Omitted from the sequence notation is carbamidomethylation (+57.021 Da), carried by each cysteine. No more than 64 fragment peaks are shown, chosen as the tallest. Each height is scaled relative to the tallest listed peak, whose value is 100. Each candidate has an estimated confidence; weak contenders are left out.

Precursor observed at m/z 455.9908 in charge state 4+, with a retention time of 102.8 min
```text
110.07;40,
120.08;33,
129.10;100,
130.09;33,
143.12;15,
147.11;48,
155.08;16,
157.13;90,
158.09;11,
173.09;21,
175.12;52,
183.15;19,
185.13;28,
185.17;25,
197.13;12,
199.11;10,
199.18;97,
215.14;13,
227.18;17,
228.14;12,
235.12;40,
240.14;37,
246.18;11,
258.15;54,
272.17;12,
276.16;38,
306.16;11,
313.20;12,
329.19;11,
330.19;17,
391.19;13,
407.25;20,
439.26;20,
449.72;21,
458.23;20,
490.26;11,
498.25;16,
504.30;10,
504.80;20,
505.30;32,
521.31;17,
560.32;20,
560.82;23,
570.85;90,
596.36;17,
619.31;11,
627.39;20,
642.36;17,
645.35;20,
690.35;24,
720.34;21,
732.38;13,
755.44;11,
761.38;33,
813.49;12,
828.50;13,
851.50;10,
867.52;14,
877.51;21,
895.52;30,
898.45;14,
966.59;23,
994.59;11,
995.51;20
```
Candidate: ALAEKEIAPHAAEVDEK
Certainty: firm, 99%
Chemical formula: C79H129N21O28
Theoretical neutral mass: 1819.9316 Da
Error: +1.4 ppm
Explained intensity: 41%
Backbone bonds with an ion: 12 of 16
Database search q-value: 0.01
Protein match: Probable acyl-CoA dehydrogenase FadE25 (fadE25, P9WQG1)
Location: 28-44
Observed mass: 1819.934 Da
Stretches of unproven order: A1-L2, A3-E6
Ion assignments:
| m/z | ion |
|---|---|
| 147.11 | y1 |
| 276.16 | y2 |
| 391.19 | y3 |
| 490.26 | y4 |
| 619.31 | y5 |
| 690.35 | y6 |
| 761.38 | y7 |
| 898.45 | y8 |
| 449.72 | y8++ |
| 995.51 | y9 |
| 498.25 | y9++ |
| 185.13 | b2 |
| 642.36 | b6 |
| 755.44 | b7 |
| 129.10 | y1-H2O |
| 130.09 | y1-NH3 |
| 258.15 | y2-H2O |
| 157.13 | a2 |
| 306.16 | internal APH |
| 329.19 | internal AEK |
| 458.23 | internal AEKE |
| 110.07 | H immonium |

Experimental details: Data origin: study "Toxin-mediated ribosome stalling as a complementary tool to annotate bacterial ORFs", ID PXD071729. Organism(s): Mycobacterium tuberculosis H37Rv. The enzyme used for digestion was trypsin. Instrument: Orbitrap Eclipse.